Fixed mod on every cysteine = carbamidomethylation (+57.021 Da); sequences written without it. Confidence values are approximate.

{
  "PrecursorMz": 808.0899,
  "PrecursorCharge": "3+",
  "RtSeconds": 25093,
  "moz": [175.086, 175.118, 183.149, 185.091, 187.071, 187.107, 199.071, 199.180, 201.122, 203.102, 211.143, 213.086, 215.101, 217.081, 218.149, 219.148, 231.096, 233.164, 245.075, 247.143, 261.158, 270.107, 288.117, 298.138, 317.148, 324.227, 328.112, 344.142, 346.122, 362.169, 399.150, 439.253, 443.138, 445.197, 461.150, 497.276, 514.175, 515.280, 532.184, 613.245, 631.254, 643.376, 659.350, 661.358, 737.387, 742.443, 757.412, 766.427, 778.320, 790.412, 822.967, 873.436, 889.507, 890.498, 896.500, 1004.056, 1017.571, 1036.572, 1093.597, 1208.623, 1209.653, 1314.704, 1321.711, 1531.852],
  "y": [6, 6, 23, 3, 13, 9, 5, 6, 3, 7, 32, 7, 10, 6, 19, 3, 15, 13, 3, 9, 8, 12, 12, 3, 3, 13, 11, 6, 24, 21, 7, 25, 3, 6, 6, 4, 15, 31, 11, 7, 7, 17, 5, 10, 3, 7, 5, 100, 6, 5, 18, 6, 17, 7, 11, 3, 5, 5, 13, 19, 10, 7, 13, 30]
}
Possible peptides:
1. ADTEDVFIPLLDGFFVKPAEAK: confident, 99%
Modifications: none
Backbone bonds with an ion: 15 of 21
Source protein: Protein transport protein Sec24C (TRIADDRAFT_29202, B3S4Q3)
Position in protein: 486-507
Order not shown by the fragments: A1-D2, E4-D5, P9-L10, P18-E20, A21-K22
Marked peaks:
int. IP-CO: 183.149
b2+: 187.071
int. DV-CO: 187.107
int. DT-H2O: 199.071
y2-NH3+: 201.122
int. TE-CO: 203.102
int. IP: 211.143
int. TE-H2O: 213.086
int. DV: 215.101
int. DT: 217.081
y2+: 218.149
int. VF-CO: 219.148
int. TE: 231.096
int. FI-CO: 233.164
int. ED: 245.075
int. VF: 247.143
int. FI: 261.158
b3-H2O+: 270.107
b3+: 288.117
int. PAE: 298.138
int. IPL: 324.227
int. DTE-H2O: 328.112
int. EDV: 344.142
int. DTE: 346.122
int. DVF: 362.169
b4-H2O+: 399.150
int. PLLD: 439.253
int. DTED: 461.150
b5-H2O+: 514.175
y5+: 515.280
b5+: 532.184
b6-H2O+: 613.245
b6+: 631.254
y6+: 643.376
y12++: 661.358
y7+: 742.443
y14-H2O++: 757.412
y14++: 766.427
b7+: 778.320
y15++: 822.967
y8+: 889.507
y16++: 896.500
y9+: 1036.572
y10+: 1093.597
y11+: 1208.623
y12+: 1321.711
y14+: 1531.852

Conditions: The sample analysed here came from Trichoplax sp. H2. Sample details: material: whole animals. Cleavage enzyme: trypsin. For these measurements the instrument was Q Exactive and fragmentation was done by HCD.